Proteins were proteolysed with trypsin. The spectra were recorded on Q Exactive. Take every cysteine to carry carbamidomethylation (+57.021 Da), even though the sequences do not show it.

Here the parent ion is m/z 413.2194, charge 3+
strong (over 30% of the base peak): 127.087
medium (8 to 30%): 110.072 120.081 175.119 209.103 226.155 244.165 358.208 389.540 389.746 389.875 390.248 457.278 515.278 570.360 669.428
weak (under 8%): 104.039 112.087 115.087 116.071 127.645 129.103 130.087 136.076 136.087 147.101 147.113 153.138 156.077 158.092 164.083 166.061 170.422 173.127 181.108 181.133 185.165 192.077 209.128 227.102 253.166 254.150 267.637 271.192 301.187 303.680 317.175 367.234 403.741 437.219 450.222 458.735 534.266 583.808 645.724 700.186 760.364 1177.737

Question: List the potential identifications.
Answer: AHLRPEPFDR - 0.99

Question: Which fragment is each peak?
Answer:
- y8 2+, 515.278
- immonium H, 110.072
- y1, 175.119
- b2, 209.103
- y9 3+, 389.540
- immonium F, 120.081
- y6, 760.364
- y4, 534.266
- a2, 181.108
- y7 2+, 458.735
- y9 2+, 583.808
- y1-NH3, 158.092
- y3, 437.219
- y4 2+, 267.637
- immonium R-NH3, 112.087
- y7-NH3 2+, 450.222